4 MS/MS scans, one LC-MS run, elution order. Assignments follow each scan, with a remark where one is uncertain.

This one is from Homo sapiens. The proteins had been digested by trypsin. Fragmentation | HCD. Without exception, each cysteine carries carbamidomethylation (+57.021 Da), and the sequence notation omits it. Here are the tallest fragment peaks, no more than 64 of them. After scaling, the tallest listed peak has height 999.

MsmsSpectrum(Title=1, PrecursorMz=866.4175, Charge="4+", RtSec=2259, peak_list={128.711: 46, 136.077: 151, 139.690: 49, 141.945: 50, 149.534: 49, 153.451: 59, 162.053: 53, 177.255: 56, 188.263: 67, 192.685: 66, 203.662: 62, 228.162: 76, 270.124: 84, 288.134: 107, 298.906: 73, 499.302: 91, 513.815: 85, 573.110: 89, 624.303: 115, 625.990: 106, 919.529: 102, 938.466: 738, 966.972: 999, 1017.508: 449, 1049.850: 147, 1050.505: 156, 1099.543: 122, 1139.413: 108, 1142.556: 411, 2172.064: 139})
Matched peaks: y4 at 499.302, y16^2+ at 938.466, y16^3+ at 625.990, y17^2+ +G at 966.972, y18^2+ +T at 1017.508, y20^2+ +SY at 1142.556, b11-H2O^2+ at 624.303, a2 at 288.134, imm Y at 136.077
Likeliest peptide: EWPQTHQASISYTGPTERPPNEPEETPVQR selected as M+1
Est. probability: 60%
Lower-ranked matches: another sequence or form (40%)

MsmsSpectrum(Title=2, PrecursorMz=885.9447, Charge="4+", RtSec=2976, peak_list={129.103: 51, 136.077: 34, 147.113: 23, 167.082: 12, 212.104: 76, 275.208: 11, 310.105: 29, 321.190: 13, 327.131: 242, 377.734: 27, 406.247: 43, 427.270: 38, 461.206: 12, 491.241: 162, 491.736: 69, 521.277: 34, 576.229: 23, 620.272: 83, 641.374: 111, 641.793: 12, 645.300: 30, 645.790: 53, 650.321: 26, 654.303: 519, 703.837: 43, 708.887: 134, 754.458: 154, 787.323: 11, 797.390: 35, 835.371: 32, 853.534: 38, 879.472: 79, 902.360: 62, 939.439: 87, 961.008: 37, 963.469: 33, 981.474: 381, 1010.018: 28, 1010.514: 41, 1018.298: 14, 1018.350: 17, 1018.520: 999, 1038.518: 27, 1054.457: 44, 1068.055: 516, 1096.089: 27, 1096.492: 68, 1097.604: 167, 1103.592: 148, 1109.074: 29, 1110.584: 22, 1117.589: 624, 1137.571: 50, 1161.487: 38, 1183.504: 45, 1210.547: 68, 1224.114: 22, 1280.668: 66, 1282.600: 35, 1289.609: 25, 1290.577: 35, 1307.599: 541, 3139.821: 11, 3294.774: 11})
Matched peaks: y1 +K at 147.113, y2 +K at 275.208, y3 +M at 406.247, y4 +D at 521.277, y5 +E at 650.321, y6 +F at 797.390, y8 +PS at 981.474, y8^2+ at 491.241, y10 +ND at 1210.547, y11 +P at 1307.599, y11^2+ at 654.303, y12^2+ +V at 703.837, b6 at 641.374, b6^2+ at 321.190, b7 +I at 754.458, b7^2+ at 377.734, b8 +V at 853.534, b8^2+ at 427.270, b10 +ED at 1097.604, b12^2+ +YR at 708.887, b15^2+ +PPF at 879.472, b16^2+ +Y at 961.008, b17^2+ +D at 1018.520, b18^2+ +V at 1068.055, b19^2+ +V at 1117.589, y1-H2O at 129.103, y8-H2O at 963.469, y11-NH3 at 1290.577, y11-H2O^2+ at 645.300, y11-NH3^2+ at 645.790, b19-NH3^2+ at 1109.074, internal PN at 212.104, internal PND at 327.131, internal PSFE at 461.206, internal PSFED at 576.229, internal PPFYD at 620.272, imm Y at 136.077
Likeliest peptide: RTIVNGIVEDYRPPFYDVVPNDPSFEDMKK
Est. probability: 99%

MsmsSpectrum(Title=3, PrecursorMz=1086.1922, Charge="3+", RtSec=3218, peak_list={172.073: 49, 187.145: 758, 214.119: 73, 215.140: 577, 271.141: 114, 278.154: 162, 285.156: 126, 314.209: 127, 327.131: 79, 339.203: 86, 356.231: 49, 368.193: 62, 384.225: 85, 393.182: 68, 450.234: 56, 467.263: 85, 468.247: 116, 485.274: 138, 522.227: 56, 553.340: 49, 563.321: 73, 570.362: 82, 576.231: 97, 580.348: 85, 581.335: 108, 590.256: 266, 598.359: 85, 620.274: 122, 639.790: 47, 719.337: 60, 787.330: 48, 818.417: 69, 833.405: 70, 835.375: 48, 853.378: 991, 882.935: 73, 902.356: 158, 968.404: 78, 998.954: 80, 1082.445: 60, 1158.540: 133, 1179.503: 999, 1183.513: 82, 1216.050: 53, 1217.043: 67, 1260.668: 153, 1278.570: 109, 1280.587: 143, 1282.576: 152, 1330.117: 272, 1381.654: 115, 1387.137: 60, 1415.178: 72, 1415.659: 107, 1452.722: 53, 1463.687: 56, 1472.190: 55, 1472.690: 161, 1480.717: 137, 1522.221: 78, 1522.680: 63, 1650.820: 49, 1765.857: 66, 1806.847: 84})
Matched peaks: y2 +MK at 278.154, y3 +D at 393.182, y4 +E at 522.227, y7 +PSF at 853.378, y8 +D at 968.404, y9 +N at 1082.445, y10 +P at 1179.503, y10^2+ at 590.256, y11 +V at 1278.570, y11^2+ at 639.790, y17^2+ at 998.954, y19^2+ +YR at 1158.540, y20^2+ +D at 1216.050, y21^2+ +E at 1280.587, y22^2+ +V at 1330.117, y24^2+ +GI at 1415.178, y25^2+ +N at 1472.190, b2 +TI at 215.140, b3 +V at 314.209, b5 +NG at 485.274, b6 +I at 598.359, b11 at 1260.668, y7-H2O at 835.375, y25-NH3^2+ at 1463.687, b5-H2O at 467.263, b5-NH3 at 468.247, b6-H2O at 580.348, b6-NH3 at 581.335, a2 at 187.145, a6 at 570.362, internal NG at 172.073, internal VN at 214.119, internal VNG at 271.141, internal NGI at 285.156, internal PND at 327.131, internal IVNG at 384.225, internal PSFED at 576.231, internal PPFYD at 620.274, y25^2+ isotope at 1472.690
Likeliest peptide: TIVNGIVEDYRPPFYDVVPNDPSFEDMK
Est. probability: 99%

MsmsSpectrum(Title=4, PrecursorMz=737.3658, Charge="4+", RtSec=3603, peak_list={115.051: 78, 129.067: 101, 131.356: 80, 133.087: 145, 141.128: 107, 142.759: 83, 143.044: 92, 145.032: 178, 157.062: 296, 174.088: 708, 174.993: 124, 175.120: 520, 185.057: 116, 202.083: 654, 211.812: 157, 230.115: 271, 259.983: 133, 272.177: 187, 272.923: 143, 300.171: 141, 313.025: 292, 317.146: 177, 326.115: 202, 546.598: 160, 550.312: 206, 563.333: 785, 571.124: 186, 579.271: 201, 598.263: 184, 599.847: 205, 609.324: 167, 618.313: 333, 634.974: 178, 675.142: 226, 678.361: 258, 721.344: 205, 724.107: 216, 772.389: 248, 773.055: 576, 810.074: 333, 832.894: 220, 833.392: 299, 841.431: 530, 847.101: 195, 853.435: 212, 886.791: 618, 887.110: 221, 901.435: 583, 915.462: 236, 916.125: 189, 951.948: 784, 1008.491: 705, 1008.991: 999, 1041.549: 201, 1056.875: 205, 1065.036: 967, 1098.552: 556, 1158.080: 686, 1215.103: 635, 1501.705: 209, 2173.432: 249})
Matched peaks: y1 +R at 175.120, y4 +FLQ at 563.333, y5 +D at 678.361, y6 +Y at 841.431, y8 +SL at 1041.549, y9 +G at 1098.552, y10^2+ +H at 618.313, y12 +HE at 1501.705, y13^2+ +Y at 832.894, y14^2+ +H at 901.435, y15^2+ +T at 951.948, y15^3+ at 634.974, y16^2+ +I at 1008.491, y17^2+ +L at 1065.036, y18^2+ +W at 1158.080, y18^3+ at 772.389, y19^3+ +L at 810.074, y22^3+ +STQ at 915.462, b2 +NS at 202.083, b2-NH3 at 185.057, a2 at 174.088, internal TQ at 230.115, internal LW-CO at 272.177, internal LW at 300.171, internal STQ at 317.146, y13^2+ isotope at 833.392, y16^2+ isotope at 1008.991
Likeliest peptide: NSSTQLWLITHYHEHGSLYDFLQR selected as M+1
Est. probability: 90%